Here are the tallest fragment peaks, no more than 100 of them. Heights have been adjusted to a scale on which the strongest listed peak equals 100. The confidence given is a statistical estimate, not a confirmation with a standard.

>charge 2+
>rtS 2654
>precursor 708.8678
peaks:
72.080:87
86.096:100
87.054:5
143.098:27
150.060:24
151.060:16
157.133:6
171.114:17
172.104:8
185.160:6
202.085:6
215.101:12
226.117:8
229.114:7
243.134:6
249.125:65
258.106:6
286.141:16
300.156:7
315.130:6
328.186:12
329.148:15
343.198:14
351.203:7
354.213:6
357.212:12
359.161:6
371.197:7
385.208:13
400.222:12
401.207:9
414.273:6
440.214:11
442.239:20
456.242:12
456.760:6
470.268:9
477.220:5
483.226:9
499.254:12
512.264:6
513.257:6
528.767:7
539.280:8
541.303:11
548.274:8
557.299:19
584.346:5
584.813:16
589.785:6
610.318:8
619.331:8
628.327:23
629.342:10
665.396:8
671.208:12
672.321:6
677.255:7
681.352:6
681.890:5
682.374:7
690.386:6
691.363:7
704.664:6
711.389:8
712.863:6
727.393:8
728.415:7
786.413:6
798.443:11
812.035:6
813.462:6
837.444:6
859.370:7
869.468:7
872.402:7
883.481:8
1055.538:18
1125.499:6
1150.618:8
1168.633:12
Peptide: VADVATAVAAADLVM, probability 99%
Modifications: none; Formula: C61H105N15O21S; Calculated monoisotopic mass: 1415.7330 Da; Error: -8.4 ppm; Backbone bonds with an ion: 12 of 14; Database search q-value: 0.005; Protein match: Ketol-acid reductoisomerase (NADP(+)) (ilvC, Q88DZ0); Protein's organism: Pseudomonas putida
Annotated peaks:
72.080	imm V
86.096	imm L/I
150.060	y1
171.114	b2
215.101	int. DV
249.125	y2
258.106	int. AAD
286.141	b3
300.156	int. ADL
328.186	int. DLV
329.148	int. AAAD
343.198	int. VATA
357.212	a4
385.208	b4
456.242	b5
539.280	b6-H2O
548.274	y5
557.299	b6
610.318	b7-H2O
628.327	b7
727.393	b8
798.443	b9
869.468	b10
1055.538	b12
1150.618	b13-H2O
1168.633	b13

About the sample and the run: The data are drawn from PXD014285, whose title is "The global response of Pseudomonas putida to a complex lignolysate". The sample comes from Pseudomonas putida KT2440. Pseudomonas putida KT2440 was grown on a lignin-derived liquor from sorghum biomass (BCD liquor) and on a model aromatic compound to compare global protein responses. Proteomics of cell pellets was compared across culture conditions and growth times. Cell pellet proteins extracted, quantified by BioRad DC assay, reduced, alkylated, trypsin digested; 20 ug peptides analysed on Agilent 1290 UHPLC coupled to 6550 iFunnel Q-TOF. Sample details: strain: KT2440; material: cell pellet; time: 10 hours. Proteolysis: trypsin. The instrument in this experiment was 6550 iFunnel Q-TOF LC/MS.